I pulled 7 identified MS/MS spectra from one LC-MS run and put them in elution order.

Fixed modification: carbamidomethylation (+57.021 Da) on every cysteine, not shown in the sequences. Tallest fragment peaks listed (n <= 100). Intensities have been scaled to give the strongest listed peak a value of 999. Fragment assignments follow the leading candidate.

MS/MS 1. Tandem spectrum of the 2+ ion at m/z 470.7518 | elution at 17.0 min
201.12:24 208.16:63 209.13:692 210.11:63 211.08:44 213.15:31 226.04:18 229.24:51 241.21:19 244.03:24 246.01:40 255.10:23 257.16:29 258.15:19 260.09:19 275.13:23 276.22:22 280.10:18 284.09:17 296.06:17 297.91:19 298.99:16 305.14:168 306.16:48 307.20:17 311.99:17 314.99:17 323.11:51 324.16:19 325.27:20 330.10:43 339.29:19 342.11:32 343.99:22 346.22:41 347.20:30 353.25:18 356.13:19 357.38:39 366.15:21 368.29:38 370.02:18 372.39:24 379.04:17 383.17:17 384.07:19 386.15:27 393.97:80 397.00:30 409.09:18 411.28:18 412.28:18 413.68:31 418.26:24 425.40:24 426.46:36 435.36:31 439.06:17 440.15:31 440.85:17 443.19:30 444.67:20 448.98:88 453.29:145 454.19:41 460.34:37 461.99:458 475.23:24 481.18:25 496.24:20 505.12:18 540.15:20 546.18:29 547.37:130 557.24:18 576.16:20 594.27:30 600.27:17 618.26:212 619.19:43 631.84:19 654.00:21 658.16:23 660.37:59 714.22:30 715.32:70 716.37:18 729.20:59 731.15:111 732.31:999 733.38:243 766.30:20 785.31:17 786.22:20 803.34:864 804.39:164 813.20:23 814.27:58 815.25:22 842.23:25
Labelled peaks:
- b2+, 209.13
- y2+, 246.01
- b3-H2O+, 305.14
- b3+, 323.11
- y3-NH3+, 330.10
- y4-NH3+, 443.19
- precursor-H2O++, 461.99
- b5+, 481.18
- y5+, 547.37
- b6-H2O+, 576.16
- b6+, 594.27
- y6+, 618.26
- y6+ isotope, 619.19
- y7-NH3+, 715.32
- y7-NH3+ isotope, 716.37
- y7+, 732.31
- y7+ isotope, 733.38
- y8+, 803.34
- y8+ isotope, 804.39
Top hit: HANASLTAR
Posterior probability: 0.99

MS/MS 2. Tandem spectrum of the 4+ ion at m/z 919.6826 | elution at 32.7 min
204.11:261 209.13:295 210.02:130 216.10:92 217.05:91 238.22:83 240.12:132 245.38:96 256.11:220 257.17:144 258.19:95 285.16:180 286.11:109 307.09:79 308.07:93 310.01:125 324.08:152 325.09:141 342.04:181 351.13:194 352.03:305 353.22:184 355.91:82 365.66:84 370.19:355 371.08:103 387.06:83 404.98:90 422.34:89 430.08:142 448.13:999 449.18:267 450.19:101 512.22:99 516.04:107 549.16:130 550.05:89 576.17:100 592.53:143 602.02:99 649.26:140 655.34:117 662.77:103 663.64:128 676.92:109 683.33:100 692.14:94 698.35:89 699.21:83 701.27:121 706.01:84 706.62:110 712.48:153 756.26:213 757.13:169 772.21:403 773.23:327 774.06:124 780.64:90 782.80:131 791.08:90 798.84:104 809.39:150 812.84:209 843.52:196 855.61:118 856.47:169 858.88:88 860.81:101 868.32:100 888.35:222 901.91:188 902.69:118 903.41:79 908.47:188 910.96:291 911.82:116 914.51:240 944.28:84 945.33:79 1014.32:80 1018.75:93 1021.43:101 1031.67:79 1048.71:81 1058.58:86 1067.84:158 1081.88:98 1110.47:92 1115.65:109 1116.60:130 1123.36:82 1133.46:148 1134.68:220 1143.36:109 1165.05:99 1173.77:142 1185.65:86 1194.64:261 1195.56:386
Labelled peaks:
- y5+, 576.17
- b6-NH3+, 655.34
- y7+, 772.21
- y8+, 843.52
- y9+, 944.28
- y19++ or b18-H2O++, 1058.58
- b20++, 1173.77
- y21++, 1195.56
Top hit: ISLDKDENEIEHHNEENSLVEQETAPVGQESR
Posterior probability: 0.90

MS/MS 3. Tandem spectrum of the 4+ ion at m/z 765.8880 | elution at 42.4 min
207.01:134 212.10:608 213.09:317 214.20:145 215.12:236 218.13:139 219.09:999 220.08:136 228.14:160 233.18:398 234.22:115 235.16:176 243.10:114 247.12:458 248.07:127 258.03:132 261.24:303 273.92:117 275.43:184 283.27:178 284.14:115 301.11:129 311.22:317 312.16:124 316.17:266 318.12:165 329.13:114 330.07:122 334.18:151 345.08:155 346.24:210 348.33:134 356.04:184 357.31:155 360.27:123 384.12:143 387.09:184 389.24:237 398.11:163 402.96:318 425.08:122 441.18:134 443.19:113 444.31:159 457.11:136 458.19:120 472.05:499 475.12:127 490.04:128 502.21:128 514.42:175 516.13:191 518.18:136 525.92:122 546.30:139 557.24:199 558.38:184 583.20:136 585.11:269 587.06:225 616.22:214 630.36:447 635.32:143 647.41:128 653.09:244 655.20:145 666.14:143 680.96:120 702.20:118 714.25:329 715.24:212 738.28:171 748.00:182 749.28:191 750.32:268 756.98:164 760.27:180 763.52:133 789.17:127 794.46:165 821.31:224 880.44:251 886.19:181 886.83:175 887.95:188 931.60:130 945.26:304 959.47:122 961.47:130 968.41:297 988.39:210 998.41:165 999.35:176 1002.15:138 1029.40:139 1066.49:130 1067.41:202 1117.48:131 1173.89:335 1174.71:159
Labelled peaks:
- y2+, 218.13
- a2+, 219.09
- b2+, 247.12
- b3+, 334.18
- y4+, 475.12
- b5+, 502.21
- y5+, 546.30
- b6+, 616.22
- y17+++, 630.36
- y6+, 647.41
- y7+, 794.46
- y16++, 887.95
- y17++, 945.26
- y9+, 988.39
- y10+, 1117.48
- y21++, 1173.89
Top hit: FVSAPNVSQELNTTDVKIEGHFTAQEAK
Posterior probability: 0.99

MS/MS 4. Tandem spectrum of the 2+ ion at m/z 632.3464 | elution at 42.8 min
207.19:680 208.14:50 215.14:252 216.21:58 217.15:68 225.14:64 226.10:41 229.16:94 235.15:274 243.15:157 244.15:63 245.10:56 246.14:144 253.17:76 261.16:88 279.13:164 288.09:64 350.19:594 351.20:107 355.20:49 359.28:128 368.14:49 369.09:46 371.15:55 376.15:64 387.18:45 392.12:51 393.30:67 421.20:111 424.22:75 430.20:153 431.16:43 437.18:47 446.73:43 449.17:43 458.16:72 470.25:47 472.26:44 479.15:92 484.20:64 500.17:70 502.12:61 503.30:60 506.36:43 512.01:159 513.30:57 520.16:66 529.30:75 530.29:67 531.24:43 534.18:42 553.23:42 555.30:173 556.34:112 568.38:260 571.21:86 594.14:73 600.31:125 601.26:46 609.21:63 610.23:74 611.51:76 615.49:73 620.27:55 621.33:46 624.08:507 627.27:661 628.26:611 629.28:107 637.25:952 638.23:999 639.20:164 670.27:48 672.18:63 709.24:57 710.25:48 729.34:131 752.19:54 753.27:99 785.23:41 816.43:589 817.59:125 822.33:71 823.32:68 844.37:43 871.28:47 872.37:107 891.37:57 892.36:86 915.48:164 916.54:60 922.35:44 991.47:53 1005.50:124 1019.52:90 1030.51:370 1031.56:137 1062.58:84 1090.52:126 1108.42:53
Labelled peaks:
- a2+, 215.14
- b2-H2O+, 225.14
- b2+, 243.15
- y2+, 246.14
- y3-NH3+, 376.15
- y3+, 393.30
- a4+, 484.20
- b5-H2O+, 609.21
- b5-NH3+, 610.23
- y5-NH3+, 620.27
- precursor-NH3++, 624.08
- b5+, 627.27
- y5+, 637.25
- b7+, 871.28
- y7-NH3+, 891.37
Top hit: ELLRDPFFAR
Posterior probability: 0.99

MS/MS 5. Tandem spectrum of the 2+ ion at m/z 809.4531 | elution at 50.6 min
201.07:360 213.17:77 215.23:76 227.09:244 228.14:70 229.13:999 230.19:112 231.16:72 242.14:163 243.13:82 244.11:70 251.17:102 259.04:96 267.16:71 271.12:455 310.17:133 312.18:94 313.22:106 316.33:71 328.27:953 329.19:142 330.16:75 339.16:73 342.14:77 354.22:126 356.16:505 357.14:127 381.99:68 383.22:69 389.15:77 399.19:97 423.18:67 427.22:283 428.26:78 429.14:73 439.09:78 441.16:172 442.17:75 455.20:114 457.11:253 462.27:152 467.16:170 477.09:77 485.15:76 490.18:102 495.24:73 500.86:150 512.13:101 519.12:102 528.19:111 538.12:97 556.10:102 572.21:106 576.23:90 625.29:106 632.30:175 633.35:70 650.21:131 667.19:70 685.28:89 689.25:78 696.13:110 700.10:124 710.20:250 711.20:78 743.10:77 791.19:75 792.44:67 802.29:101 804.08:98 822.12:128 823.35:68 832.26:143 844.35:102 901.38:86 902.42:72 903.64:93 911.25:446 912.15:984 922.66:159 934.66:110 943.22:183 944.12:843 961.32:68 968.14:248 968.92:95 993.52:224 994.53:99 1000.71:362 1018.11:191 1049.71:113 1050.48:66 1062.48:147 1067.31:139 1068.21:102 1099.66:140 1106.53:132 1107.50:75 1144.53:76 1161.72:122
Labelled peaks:
- b3+, 271.12
- a4+, 356.16
- y4+, 389.15
- y5+, 490.18
- b5-NH3+, 495.24
- b5+, 512.13
- b6+, 625.29
- y7+, 710.20
- y7+ isotope, 711.20
- y9+, 922.66
- y10+, 993.52
- y10+ isotope, 994.53
- y11+, 1106.53
- y11+ isotope, 1107.50
Top hit: NGVLQIALVGYTNAGK
Posterior probability: 0.90

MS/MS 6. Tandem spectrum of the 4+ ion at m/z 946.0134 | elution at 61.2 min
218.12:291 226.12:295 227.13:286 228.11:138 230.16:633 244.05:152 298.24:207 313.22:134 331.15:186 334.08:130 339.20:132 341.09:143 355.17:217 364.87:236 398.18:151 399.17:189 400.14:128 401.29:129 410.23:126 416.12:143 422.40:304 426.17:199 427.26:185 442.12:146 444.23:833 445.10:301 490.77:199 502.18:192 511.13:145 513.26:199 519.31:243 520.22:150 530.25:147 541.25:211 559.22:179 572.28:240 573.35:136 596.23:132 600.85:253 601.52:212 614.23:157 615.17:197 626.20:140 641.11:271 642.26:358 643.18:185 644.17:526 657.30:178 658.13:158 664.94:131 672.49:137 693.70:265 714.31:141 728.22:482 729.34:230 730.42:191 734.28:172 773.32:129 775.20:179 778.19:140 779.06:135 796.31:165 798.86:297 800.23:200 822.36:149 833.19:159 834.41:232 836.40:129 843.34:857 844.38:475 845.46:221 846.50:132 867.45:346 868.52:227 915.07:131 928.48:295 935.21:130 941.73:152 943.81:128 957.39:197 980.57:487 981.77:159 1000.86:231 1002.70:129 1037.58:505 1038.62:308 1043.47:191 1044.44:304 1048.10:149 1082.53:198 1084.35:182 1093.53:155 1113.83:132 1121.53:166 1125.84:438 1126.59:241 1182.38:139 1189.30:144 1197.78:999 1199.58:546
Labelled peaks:
- y2+, 218.12
- b3+, 355.17
- y7++, 364.87
- y8++, 422.40
- y4-H2O+ or b4+, 426.17
- y4+, 444.23
- y4+ isotope, 445.10
- b10++, 490.77
- b11++, 519.31
- b5+, 541.25
- y5+, 572.28
- b12++, 600.85
- b6+, 642.26
- b6+ isotope, 643.18
- b13++, 657.30
- y7+, 728.22
- y7+ isotope, 729.34
- y8+, 843.34
- y8+ isotope, 844.38
- b9+, 867.45
- b9+ isotope, 868.52
- b10+, 980.57
- b11+, 1037.58
- b11+ isotope, 1038.62
- y10+, 1043.47
- y21++, 1125.84
- y22++, 1199.58
Top hit: KIIADTPGAIGYLAFSYLTDDKVTALSIDGVKPEAK
Posterior probability: 0.99

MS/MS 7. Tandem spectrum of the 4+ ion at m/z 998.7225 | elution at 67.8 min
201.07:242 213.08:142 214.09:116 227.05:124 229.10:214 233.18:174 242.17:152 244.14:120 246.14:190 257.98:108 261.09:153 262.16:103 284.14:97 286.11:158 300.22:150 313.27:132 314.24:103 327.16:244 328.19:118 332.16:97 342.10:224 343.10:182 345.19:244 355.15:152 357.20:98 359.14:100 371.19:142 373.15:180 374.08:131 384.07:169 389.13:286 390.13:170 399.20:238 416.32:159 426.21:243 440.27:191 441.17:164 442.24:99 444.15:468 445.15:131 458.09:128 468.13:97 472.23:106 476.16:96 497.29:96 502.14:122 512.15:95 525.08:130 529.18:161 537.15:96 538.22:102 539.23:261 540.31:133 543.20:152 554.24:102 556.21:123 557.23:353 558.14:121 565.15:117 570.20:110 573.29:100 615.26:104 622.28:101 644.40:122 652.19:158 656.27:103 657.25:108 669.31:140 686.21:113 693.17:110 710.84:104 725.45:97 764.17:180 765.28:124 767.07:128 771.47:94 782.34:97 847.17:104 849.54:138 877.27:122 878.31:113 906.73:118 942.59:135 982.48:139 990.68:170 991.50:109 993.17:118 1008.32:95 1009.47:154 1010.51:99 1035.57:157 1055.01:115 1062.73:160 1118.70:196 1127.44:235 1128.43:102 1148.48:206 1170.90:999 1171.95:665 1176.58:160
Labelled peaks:
- a2+, 201.07
- b2+, 229.10
- b4+, 440.27
- y5+, 693.17
- y6+, 764.17
- y7+, 877.27
- y8+, 1008.32
- b19++, 1055.01
Top hit: DINPEFQIGAMVSHVPIYPFSSNPEDVMLAEEEMR
Posterior probability: 0.90

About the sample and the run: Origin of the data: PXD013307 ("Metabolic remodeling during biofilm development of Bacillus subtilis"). Sample source (organism): Bacillus subtilis subsp. subtilis NCIB 3610 = ATCC 6051 = DSM 10. Recorded for this sample: strain: NCIB 3610; material: pellicle biofilm cells; time: 28 h. The protease used was trypsin. The fragments were produced by HCD. MS2 resolution: low (0.5 m/z tolerance).